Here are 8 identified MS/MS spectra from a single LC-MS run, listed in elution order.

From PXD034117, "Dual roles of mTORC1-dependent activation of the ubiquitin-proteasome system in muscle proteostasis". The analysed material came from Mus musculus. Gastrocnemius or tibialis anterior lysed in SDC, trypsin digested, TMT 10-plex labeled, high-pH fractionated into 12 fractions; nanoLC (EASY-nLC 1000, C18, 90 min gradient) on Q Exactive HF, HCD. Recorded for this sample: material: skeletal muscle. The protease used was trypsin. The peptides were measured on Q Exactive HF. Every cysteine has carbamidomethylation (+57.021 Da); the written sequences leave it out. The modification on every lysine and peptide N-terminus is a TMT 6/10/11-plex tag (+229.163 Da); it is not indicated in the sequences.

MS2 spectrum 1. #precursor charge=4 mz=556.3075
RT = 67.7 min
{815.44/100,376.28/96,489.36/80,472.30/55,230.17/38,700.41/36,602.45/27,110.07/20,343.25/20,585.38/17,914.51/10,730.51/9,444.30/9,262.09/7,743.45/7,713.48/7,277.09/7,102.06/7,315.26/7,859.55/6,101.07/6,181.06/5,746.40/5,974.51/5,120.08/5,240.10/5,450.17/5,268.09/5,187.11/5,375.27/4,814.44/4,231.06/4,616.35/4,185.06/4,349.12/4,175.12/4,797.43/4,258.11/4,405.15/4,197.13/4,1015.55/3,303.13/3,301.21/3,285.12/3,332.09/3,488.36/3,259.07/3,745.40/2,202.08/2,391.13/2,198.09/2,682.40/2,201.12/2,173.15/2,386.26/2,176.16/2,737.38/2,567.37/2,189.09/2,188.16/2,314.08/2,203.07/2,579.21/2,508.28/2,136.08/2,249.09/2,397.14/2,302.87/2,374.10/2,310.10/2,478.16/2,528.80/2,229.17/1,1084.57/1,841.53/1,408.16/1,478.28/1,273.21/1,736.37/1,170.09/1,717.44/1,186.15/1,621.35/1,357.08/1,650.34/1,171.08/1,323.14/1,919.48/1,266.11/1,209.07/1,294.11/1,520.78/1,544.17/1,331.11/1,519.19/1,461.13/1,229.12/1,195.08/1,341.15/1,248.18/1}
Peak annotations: y1 = 376.28, y2 = 489.36, y3 = 602.45, y4 = 730.51, y5 = 859.55, b1 = 343.25, b2 = 472.30, b3 = 585.38, b4 = 700.41, b5 = 815.44, b6 = 914.51, b7 = 1015.55, y4-NH3 = 713.48, y5-H2O = 841.53, b3-H2O = 567.37, b4-H2O = 682.40, b5-H2O = 797.43, b8-H2O = 1084.57, a1 = 315.26, a2 = 444.30, int(TS-H2O) = 171.08, int(TS) = 189.09, int(VT) = 201.12, int(SN) = 202.08, int(DD-CO) = 203.07, int(LD) = 229.12, int(DD) = 231.06, int(EQ-H2O) = 240.10, int(M[+15.9949]E-CO) = 249.09, int(EQ) = 258.11, int(M[+15.9949]E-H2O) = 259.07, int(NM[+15.9949]) = 262.09, int(M[+15.9949]E) = 277.09, int(TSN-H2O) = 285.12, int(TSN) = 303.13, int(SNM[+15.9949]-H2O) = 331.11, int(SNM[+15.9949]) = 349.12, int(NM[+15.9949]E) = 391.13, int(M[+15.9949]EQ) = 405.15, int(TSNM[+15.9949]) = 450.17, int(SNM[+15.9949]E) = 478.16, int(NM[+15.9949]EQ) = 519.19, Imm-Q = 101.07, Imm-E = 102.06, cleaved tag = 230.17
Sequence: LELDDVTSNM[+15.9949]EQIIK 0.99
Calculated monoisotopic mass: 2221.1917 Da; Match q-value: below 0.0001

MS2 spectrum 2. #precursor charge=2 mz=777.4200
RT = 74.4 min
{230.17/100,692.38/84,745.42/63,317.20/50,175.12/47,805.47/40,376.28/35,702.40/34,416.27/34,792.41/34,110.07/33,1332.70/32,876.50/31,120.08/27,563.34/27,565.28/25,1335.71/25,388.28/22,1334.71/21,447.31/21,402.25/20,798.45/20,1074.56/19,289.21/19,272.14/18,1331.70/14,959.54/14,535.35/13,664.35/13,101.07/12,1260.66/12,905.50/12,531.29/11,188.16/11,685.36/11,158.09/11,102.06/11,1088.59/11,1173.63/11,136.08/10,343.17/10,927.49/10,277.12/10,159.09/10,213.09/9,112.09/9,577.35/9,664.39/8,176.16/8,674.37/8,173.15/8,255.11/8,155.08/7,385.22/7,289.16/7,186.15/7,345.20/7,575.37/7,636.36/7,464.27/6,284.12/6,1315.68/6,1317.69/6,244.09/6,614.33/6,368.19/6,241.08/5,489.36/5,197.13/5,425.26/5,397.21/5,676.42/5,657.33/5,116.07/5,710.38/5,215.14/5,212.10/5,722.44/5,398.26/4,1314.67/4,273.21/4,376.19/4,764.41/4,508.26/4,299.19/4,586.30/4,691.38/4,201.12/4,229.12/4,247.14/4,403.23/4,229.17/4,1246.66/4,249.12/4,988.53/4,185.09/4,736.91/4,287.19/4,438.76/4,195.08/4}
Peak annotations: y1 = 175.12, y2 = 289.16, y3 = 402.25, y4 = 531.29, b1 = 317.20, b2 = 416.27, b3 = 563.34, b4 = 692.38, b5 = 805.47, b6 = 876.50, y1-NH3 = 158.09, y2-NH3 = 272.14, y3-NH3 = 385.22, y5-CH4SO = 614.33, y6-CH4SO = 685.36, y7-CH4SO = 798.45, y8-CH4SO = 927.49, y9-CH4SO = 1074.56, y10-CH4SO = 1173.63, b2-H2O = 398.26, b4-H2O = 674.37, b7-CH4SO = 959.54, b8-CH4SO = 1088.59, a1 = 289.21, a2 = 388.28, a3 = 535.35, precursor-CH4SO 2+ = 745.42, int(VFE) = 376.19, Imm-E = 102.06, Imm-R-NH3 = 112.09, Imm-F = 120.08, cleaved tag = 230.17
Sequence: SVFEIAM[+15.9949]ELNR 0.99
Calculated monoisotopic mass: 1552.8122 Da; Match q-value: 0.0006

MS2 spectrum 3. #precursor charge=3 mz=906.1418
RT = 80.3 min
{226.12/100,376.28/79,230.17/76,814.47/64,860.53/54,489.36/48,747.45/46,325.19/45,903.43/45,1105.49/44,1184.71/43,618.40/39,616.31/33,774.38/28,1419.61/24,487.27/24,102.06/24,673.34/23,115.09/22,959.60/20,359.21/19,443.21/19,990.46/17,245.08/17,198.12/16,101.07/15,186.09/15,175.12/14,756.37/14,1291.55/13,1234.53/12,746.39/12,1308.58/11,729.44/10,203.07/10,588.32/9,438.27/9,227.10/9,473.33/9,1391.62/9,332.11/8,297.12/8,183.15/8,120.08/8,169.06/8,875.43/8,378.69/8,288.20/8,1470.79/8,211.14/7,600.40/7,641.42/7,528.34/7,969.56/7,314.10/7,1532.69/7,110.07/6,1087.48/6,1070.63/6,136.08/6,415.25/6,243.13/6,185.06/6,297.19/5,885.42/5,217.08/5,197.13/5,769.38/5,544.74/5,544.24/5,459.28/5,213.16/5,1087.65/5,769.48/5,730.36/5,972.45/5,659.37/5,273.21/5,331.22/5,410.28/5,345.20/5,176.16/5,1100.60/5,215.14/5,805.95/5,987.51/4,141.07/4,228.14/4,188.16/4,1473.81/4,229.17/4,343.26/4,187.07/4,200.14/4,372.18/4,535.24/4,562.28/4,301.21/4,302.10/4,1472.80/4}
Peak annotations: y1 = 376.28, y2 = 489.36, y3 = 618.40, y4 = 747.45, y5 = 860.53, y6 = 959.60, y7 = 1087.65, y8 = 1184.71, b1 = 359.21, b2 = 487.27, b3 = 616.31, b4 = 673.34, b5 = 774.38, b6 = 903.43, b7 = 990.46, b8 = 1105.49, b9 = 1234.53, b10 = 1291.55, b11 = 1419.61, b12 = 1532.69, y3-H2O = 600.40, y4-H2O = 729.44, y7-NH3 = 1070.63, b5-H2O = 756.37, b6-H2O = 885.42, b7-H2O = 972.45, b8-H2O = 1087.48, a1 = 331.22, a2 = 459.28, a3 = 588.32, a5 = 746.39, a6 = 875.43, a11 = 1391.62, int(EG-H2O) = 169.06, int(LP-CO) = 183.15, int(SD-H2O) = 185.06, int(GQ) = 186.09, int(EG) = 187.07, int(PQ-CO) = 198.12, int(QV-CO) = 200.14, int(SD) = 203.07, int(LP) = 211.14, int(VL) = 213.16, int(LE-CO) = 215.14, int(ES) = 217.08, int(PQ) = 226.12, int(QV) = 228.14, int(LE) = 243.13, int(DE) = 245.08, int(DEG) = 302.10, int(ESD-H2O) = 314.10, int(PQV) = 325.19, int(ESD) = 332.11, int(LEE) = 372.18, int(LPQV) = 438.27, Imm-Q = 101.07, Imm-E = 102.06, cleaved tag = 230.17
Sequence: EQEGTESDEGQLPQVLEELK 0.99
Calculated monoisotopic mass: 2715.3856 Da; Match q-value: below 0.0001

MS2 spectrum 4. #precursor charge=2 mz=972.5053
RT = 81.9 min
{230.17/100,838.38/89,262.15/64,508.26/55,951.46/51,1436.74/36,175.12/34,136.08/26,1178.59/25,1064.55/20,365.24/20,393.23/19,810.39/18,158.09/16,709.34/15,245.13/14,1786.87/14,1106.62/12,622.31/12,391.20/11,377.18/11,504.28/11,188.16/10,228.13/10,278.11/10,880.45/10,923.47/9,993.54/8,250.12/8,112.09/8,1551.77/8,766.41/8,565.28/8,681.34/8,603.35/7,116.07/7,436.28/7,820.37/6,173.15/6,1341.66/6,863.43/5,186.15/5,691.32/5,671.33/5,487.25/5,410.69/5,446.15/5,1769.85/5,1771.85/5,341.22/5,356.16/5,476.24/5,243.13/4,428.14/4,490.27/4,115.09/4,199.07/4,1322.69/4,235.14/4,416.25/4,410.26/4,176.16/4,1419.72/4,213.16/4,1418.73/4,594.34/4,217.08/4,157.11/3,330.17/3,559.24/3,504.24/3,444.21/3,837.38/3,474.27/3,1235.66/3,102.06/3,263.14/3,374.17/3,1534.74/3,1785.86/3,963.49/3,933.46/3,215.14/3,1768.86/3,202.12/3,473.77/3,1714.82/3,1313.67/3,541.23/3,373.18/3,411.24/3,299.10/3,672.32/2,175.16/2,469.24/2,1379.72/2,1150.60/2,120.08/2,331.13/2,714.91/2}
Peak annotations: y1 = 175.12, y2 = 262.15, y3 = 391.20, y4 = 504.28, y5 = 603.35, y6 = 766.41, y7 = 880.45, y8 = 993.54, y9 = 1106.62, y10 = 1235.66, y11 = 1322.69, y12 = 1379.72, y13 = 1436.74, y14 = 1551.77, b1 = 393.23, b2 = 508.26, b3 = 565.28, b4 = 622.31, b5 = 709.34, b6 = 838.38, b7 = 951.46, b8 = 1064.55, b9 = 1178.59, b10 = 1341.66, y1-H2O = 157.11, y1-NH3 = 158.09, y2-NH3 = 245.13, y3-H2O = 373.18, y3-NH3 = 374.17, y4-NH3 = 487.25, y7-NH3 = 863.43, y13-H2O = 1418.73, y13-NH3 = 1419.72, y14-NH3 = 1534.74, b5-H2O = 691.32, b6-H2O = 820.37, b7-H2O = 933.46, a1 = 365.24, a5 = 681.34, a6 = 810.39, a7 = 923.47, a9 = 1150.60, a10 = 1313.67, precursor-H2O 2+ = 963.49, int(SE-H2O) = 199.07, int(VL) = 213.16, int(EI-CO) = 215.14, int(SE) = 217.08, int(IN) = 228.13, int(YV-CO) = 235.14, int(EI) = 243.13, int(NY-CO) = 250.12, int(YV) = 263.14, int(NY) = 278.11, int(SEI) = 330.17, int(GGSE) = 331.13, int(IIN) = 341.22, int(NYV) = 377.18, int(INYV) = 490.27, Imm-E = 102.06, Imm-R-NH3 = 112.09, Imm-Y = 136.08, cleaved tag = 230.17
Sequence: YDGGSEIINYVLESR 0.99
Calculated monoisotopic mass: 1942.9839 Da; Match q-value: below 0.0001

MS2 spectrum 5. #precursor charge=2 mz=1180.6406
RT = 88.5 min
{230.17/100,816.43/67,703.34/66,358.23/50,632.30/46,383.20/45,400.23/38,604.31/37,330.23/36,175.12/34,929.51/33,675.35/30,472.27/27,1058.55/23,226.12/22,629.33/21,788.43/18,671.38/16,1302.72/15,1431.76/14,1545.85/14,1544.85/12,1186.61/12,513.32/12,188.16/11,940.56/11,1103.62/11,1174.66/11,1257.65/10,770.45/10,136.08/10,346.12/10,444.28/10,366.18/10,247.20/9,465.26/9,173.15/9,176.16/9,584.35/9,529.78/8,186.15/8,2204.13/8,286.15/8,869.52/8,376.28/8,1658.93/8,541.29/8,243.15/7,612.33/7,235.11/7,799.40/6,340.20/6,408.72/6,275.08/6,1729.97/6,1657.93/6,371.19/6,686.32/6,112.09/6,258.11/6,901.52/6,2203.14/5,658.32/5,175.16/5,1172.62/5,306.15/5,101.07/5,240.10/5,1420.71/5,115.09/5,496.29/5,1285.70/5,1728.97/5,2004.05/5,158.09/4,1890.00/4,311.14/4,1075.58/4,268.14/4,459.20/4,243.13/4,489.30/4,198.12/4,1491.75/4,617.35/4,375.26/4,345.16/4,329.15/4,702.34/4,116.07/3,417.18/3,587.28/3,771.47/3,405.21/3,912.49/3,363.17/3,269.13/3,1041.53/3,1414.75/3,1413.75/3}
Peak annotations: y1 = 175.12, y3 = 400.23, y4 = 513.32, y5 = 584.35, y6 = 671.38, y7 = 770.45, y8 = 869.52, y9 = 940.56, y10 = 1103.62, y11 = 1174.66, y12 = 1302.72, y13 = 1431.76, y14 = 1544.85, y15 = 1657.93, y16 = 1728.97, b1 = 358.23, b2 = 472.27, b3 = 632.30, b4 = 703.34, b5 = 816.43, b6 = 929.51, b7 = 1058.55, b8 = 1186.61, b9 = 1257.65, b10 = 1420.71, b11 = 1491.75, y1-NH3 = 158.09, y2-NH3 = 286.15, y3-NH3 = 383.20, y4-NH3 = 496.29, y12-NH3 = 1285.70, y13-H2O = 1413.75, b4-NH3 = 686.32, b5-NH3 = 799.40, b6-NH3 = 912.49, b7-NH3 = 1041.53, a1 = 330.23, a2 = 444.28, a3 = 604.31, a4 = 675.35, a5 = 788.43, a6 = 901.52, int(PQ-CO) = 198.12, int(PQ) = 226.12, int(AY) = 235.11, int(EQ-H2O) = 240.10, int(LE) = 243.13, int(EQ) = 258.11, int(NC) = 275.08, int(AYA) = 306.15, int(EQA-H2O) = 311.14, int(EQA) = 329.15, int(CAL) = 345.16, int(NCA) = 346.12, int(QAY) = 363.17, int(LEQ) = 371.19, int(AYAV) = 405.21, int(NCAL) = 459.20, Imm-Q = 101.07, Imm-R-NH3 = 112.09, Imm-Y = 136.08, cleaved tag = 230.17, y13-H2O isotope = 1414.75, y14 isotope = 1545.85, y15 isotope = 1658.93, y16 isotope = 1729.97
Sequence: QNCALLEQAYAVVSALPQR 0.99
Calculated monoisotopic mass: 2359.2521 Da; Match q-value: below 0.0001

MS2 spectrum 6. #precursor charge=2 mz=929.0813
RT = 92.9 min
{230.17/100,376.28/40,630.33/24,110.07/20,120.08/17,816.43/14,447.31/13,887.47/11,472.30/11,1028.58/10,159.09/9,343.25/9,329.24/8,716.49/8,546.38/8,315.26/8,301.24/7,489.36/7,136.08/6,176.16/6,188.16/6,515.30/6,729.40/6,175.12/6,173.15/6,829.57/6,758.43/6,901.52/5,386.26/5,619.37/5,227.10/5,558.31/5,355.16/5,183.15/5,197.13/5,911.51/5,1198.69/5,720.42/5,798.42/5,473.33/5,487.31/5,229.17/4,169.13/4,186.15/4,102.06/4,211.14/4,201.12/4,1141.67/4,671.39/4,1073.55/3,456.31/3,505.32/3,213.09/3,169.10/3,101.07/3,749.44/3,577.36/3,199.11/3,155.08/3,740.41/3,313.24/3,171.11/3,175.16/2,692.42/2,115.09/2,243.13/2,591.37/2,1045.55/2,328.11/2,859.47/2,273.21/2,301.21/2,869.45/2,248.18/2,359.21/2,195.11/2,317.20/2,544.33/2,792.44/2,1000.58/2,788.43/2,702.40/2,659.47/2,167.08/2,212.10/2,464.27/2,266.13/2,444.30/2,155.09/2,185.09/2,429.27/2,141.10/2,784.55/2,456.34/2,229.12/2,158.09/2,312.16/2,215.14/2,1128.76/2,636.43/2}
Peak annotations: y1 = 376.28, y2 = 447.31, y3 = 546.38, y4 = 659.47, y5 = 716.49, y6 = 829.57, y9 = 1128.76, b1 = 329.24, b2 = 386.26, b3 = 515.30, b4 = 630.33, b5 = 729.40, b6 = 816.43, b8 = 1028.58, b9 = 1141.67, b10 = 1198.69, y7-NH3 2+ = 456.31, b6-H2O = 798.42, b7-H2O = 911.51, a1 = 301.24, a3 = 487.31, a6 = 788.43, a8 = 1000.58, Imm-E = 102.06, cleaved tag = 230.17
Sequence: VGEDVSLVLGIVAK 0.99
Calculated monoisotopic mass: 1856.1388 Da; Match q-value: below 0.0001

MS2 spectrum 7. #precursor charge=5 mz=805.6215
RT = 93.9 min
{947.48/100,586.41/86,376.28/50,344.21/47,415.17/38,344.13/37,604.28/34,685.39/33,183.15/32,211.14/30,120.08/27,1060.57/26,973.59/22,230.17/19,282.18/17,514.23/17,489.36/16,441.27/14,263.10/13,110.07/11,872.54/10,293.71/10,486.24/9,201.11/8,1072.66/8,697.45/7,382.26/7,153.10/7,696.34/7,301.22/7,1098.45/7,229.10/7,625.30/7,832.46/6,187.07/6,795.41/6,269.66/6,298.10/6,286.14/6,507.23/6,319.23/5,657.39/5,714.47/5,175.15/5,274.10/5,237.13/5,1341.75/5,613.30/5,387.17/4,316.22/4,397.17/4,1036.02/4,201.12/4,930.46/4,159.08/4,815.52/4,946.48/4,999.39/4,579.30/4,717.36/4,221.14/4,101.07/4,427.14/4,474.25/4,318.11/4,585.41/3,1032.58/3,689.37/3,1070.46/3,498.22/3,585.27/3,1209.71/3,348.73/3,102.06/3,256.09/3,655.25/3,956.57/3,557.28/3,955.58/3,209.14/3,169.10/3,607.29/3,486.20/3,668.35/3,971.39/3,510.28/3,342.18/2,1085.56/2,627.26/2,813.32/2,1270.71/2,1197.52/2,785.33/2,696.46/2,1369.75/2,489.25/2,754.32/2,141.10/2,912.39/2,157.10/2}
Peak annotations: y1 = 376.28, y2 = 489.36, y3 = 586.41, y3 2+ = 293.71, y4 = 714.47, y5 = 815.52, y6 = 872.54, y7 = 973.59, y8 = 1072.66, y9 = 1209.71, y10 = 1369.75, y17 2+ = 1036.02, y18 2+ = 1085.56, b1 = 344.21, b2 = 441.27, b4 = 685.39, b5 = 832.46, b6 = 947.48, b7 = 1060.57, b9 = 1270.71, b10 = 1341.75, y4-H2O = 696.46, y4-NH3 = 697.45, y7-H2O = 955.58, y7-NH3 = 956.57, b6-NH3 = 930.46, a1 = 316.22, a4 = 657.39, a7 = 1032.58, int(AP-CO) = 141.10, int(VG) = 157.10, int(SA) = 159.08, int(AP) = 169.10, int(IP-CO) = 183.15, int(DA) = 187.07, int(PM-CO) = 201.11, int(VT) = 201.12, int(HV-CO) = 209.14, int(IP) = 211.14, int(PM) = 229.10, int(HV) = 237.13, int(GES-H2O) = 256.09, int(FD) = 263.10, int(GES) = 274.10, int(PLA) = 282.18, int(DAV) = 286.14, int(CH) = 298.10, int(MDA) = 318.11, int(PPF) = 342.18, int(PMD) = 344.13, int(CHV) = 397.17, int(APMD) = 415.17, int(ECH) = 427.14, int(PPFF) = 489.25, int(CHVT) = 498.22, int(PFFD) = 507.23, int(PLAPM) = 510.28, int(PMDAV) = 514.23, int(PPFFD) = 604.28, int(PMDAVV) = 613.30, int(PLAPMD) = 625.30, int(PPFFDI) = 717.36, Imm-Q = 101.07, Imm-E = 102.06, Imm-H = 110.07, Imm-F = 120.08, cleaved tag = 230.17
Sequence: NPPFFDIPLAPMDAVVGESADLECHVTGTQPIK 0.99
Calculated monoisotopic mass: 4023.0528 Da; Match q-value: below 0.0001

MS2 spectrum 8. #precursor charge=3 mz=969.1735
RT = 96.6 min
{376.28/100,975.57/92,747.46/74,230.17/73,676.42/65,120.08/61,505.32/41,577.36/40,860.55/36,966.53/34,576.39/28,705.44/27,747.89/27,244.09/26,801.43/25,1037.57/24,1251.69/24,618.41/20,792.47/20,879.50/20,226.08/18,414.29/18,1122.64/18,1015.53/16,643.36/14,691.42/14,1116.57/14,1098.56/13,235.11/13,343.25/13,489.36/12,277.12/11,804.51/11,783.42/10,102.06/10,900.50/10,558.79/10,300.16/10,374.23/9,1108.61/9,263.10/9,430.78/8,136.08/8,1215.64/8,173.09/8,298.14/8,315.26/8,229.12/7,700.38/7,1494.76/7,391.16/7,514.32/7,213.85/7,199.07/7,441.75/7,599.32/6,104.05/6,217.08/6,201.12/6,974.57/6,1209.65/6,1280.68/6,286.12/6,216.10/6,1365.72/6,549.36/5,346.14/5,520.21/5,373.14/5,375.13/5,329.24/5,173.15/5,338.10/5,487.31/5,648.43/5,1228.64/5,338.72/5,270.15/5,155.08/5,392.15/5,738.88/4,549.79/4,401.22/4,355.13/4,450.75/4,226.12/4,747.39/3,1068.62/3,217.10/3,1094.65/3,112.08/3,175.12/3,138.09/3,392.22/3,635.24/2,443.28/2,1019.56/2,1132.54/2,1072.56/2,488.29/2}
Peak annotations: y1 = 376.28, y2 = 489.36, y3 = 576.39, y4 = 691.42, y5 = 804.51, y7 = 1068.62, y8 = 1228.64, b1 = 329.24, b2 = 443.28, b3 = 514.32, b4 = 643.36, b5 = 700.38, b6 = 801.43, b7 = 900.50, b8 = 1015.53, b9 = 1116.57, b10 = 1215.64, b6-H2O = 783.42, b9-H2O = 1098.56, Imm-E = 102.06, Imm-F = 120.08, Imm-Y = 136.08, cleaved tag = 230.17
Sequence: VNAEGTVDTVFSEVCTYLDSLK 0.99
Calculated monoisotopic mass: 2904.4832 Da; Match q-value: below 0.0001